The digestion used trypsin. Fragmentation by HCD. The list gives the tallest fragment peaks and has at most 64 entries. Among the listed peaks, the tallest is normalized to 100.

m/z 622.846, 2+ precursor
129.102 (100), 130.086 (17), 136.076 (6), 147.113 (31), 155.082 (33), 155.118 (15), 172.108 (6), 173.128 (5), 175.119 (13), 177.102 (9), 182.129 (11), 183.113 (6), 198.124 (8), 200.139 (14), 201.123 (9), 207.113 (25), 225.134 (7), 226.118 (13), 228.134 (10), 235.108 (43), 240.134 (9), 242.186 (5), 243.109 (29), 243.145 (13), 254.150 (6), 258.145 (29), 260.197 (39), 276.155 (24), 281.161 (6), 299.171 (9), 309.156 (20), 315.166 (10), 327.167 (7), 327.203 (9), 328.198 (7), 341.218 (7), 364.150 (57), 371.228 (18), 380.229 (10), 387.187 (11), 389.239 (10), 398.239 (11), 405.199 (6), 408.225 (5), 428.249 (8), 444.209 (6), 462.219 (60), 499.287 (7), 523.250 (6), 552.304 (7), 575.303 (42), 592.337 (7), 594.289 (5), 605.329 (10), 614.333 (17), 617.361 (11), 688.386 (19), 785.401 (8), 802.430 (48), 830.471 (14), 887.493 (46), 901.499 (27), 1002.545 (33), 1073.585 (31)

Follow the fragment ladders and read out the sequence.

A neutral mass of 1243.677 Da follows from the precursor at m/z 622.846 with charge 2+.

y-ion ladder, read starting at the C-terminus, from H2O plus a proton (19.018):
y1 147.113: +128.095 = K
y2 276.155: +129.042 = E
y3 405.199: +129.044 = E
y4 462.219: +57.020 = G
y5 575.303: +113.084 = L/I
y6 688.386: +113.083 = L/I
y7 802.430: +114.044 = N
y8 901.499: +99.069 = V
y9 1002.545: +101.046 = T
y10 1073.585: +71.040 = A
Remainder from the last y ion to MH+: 171.10 = K with the terminal +43.01

b fragments, read from the N-terminus, starting with one proton (1.007):
b1 172.108: +171.101 = K with the terminal +43.01
b2 243.145: +71.037 = A

The match is (carb)-KATVNLLGEEK (calculated mass 1243.677 Da). Telling L from I takes more than these masses.

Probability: 0.99
Fragment assignments: [(129.10, "y1-H2O"), (130.09, "y1-NH3"), (147.11, "y1"), (172.11, "b1"), (225.13, "b2-H2O"), (226.12, "b2-NH3"), (243.15, "b2"), (258.15, "y2-H2O"), (276.16, "y2"), (315.17, "int. TVN"), (327.17, "b3-NH3"), (327.20, "int. VNL"), (341.22, "int. NLL"), (387.19, "y3-H2O"), (398.24, "int. NLLG"), (405.20, "y3"), (428.25, "int. TVNL"), (444.21, "y4-H2O"), (462.22, "y4"), (575.30, "y5"), (614.33, "precursor-NH3 2+"), (688.39, "y6"), (785.40, "y7-NH3"), (802.43, "y7"), (901.50, "y8"), (1002.55, "y9"), (1073.59, "y10")]